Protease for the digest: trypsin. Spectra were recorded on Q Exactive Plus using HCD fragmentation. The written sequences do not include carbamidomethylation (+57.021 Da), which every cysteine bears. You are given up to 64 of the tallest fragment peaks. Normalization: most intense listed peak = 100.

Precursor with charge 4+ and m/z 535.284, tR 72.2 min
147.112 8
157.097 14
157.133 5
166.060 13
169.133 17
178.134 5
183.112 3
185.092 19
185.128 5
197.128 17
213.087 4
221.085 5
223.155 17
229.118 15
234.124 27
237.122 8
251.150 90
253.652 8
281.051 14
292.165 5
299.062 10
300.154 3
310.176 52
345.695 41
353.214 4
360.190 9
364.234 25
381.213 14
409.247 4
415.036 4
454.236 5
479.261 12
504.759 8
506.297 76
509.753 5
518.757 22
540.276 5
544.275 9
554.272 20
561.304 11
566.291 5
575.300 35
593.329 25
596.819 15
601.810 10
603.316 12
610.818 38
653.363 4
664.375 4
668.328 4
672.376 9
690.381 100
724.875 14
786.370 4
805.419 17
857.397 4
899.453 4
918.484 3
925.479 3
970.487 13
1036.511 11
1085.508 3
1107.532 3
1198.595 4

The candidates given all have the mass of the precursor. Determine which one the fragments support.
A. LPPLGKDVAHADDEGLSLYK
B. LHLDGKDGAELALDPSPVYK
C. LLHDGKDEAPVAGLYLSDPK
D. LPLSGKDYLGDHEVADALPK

Choose B, LHLDGKDGAELALDPSPVYK. Looking at matched b and y ions, we get 3 for A, 19 for B, 4 for C and 1 for D.

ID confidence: 99%
Ion assignments: [(147.11, "y1"), (310.18, "y2"), (409.25, "y3"), (506.30, "y4"), (253.65, "y4^2"), (593.33, "y5"), (690.38, "y6"), (345.70, "y6^2"), (918.48, "y8"), (251.15, "b2"), (364.23, "b3"), (479.26, "b4"), (664.38, "b6"), (454.24, "b9^2"), (1036.51, "b10"), (518.76, "b10^2"), (575.30, "b11^2"), (610.82, "b12^2"), (724.88, "b14^2"), (292.17, "y2-18"), (672.38, "y6-18"), (509.75, "b10-18^2"), (566.29, "b11-18^2"), (601.81, "b12-18^2"), (223.16, "a2"), (157.10, "int(PS-28)"), (157.13, "int(LA-28)"), (169.13, "int(PV-28)"), (185.09, "int(PS)"), (185.13, "int(LA)"), (197.13, "int(PV)"), (213.09, "int(DP)"), (229.12, "int(LD)"), (300.15, "int(ALD)"), (360.19, "int(PVY)"), (381.21, "int(PSPV)"), (544.28, "int(PSPVY)")]